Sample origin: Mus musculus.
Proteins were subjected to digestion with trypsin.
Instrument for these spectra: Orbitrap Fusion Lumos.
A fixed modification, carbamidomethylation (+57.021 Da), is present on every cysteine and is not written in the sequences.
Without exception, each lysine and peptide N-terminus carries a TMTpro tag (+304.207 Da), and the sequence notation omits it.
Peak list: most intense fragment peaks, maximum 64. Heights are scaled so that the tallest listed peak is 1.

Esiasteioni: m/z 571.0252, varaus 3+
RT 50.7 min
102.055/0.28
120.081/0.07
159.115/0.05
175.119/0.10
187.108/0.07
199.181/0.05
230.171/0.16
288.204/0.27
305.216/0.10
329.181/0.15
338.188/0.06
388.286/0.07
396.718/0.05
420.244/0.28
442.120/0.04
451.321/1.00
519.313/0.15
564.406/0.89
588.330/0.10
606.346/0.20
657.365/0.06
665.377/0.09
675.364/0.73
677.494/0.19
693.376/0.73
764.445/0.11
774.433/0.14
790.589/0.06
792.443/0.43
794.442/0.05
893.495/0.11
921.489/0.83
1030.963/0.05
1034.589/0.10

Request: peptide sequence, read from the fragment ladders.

The precursor m/z of 571.0252 at charge 3+ translates to a neutral mass of 1710.054 Da.

y series read C-terminus first; origin at water plus a proton (19.018):
y1 451.321: +432.303 = K(+304.21)
y2 564.406: +113.085 = L/I
y3 677.494: +113.088 = L/I
From the last y ion up to MH+: 1033.57 = residues not identified by this step

b series read N-terminus first; origin at a proton (1.007):
b1 420.244: +419.237 = D with the terminal +304.21
b2 519.313: +99.069 = V
b3 606.346: +87.033 = S
b4 693.376: +87.030 = S
b5 792.443: +99.067 = V
b6 921.489: +129.046 = E

Between the cleavages of b 921.489 and y 677.494, by the precursor mass: 113.09 = L/I

Answer: the peptide is DVSSVELLLK, with calculated mass 1710.042 Da. The mass differences alone cannot distinguish L from I.

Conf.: confident
Fragment ions:
451.321  y1
564.406  y2
677.494  y3
420.244  b1
519.313  b2
606.346  b3
693.376  b4
792.443  b5
921.489  b6
588.330  b3-H2O
675.364  b4-H2O
774.433  b5-H2O
893.495  a6
159.115  internal-VS-CO
187.108  internal-VS
102.055  immonium E
305.216  whole tag